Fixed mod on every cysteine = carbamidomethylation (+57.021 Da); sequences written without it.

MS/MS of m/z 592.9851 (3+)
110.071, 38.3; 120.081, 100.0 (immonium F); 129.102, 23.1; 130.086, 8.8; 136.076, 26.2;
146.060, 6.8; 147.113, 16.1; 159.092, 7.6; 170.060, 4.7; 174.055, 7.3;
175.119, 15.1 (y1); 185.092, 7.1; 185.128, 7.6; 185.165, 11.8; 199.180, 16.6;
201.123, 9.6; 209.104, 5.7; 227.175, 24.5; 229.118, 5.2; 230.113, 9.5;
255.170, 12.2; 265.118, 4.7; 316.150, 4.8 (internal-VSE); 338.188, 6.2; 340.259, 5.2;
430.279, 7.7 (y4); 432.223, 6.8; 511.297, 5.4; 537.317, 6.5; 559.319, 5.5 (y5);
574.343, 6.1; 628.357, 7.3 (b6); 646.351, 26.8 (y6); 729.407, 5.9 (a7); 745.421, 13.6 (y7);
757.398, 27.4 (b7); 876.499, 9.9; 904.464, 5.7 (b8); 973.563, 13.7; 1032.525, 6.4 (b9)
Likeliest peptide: RPFGGLEFQVSEVVGR
How sure: firm, 99%
Modified residues: none
Chemical formula: C80H125N23O23
Theoretical neutral mass: 1775.9319 Da
Matched intensity: 42%
Observed mass: 1775.933 Da

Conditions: Species in the dataset: Spodoptera frugiperda and Trichoplusia ni. Sample details: strain: Sf21; material: cells; extract: tryptic peptides, high pH reversed-phase prefractionated; method: MaxQuant Andromeda peak list, HCD FTMS. Protein digestion was performed with trypsin. Where isotope peaks gave a fragment's charge, it was converted to its singly charged m/z.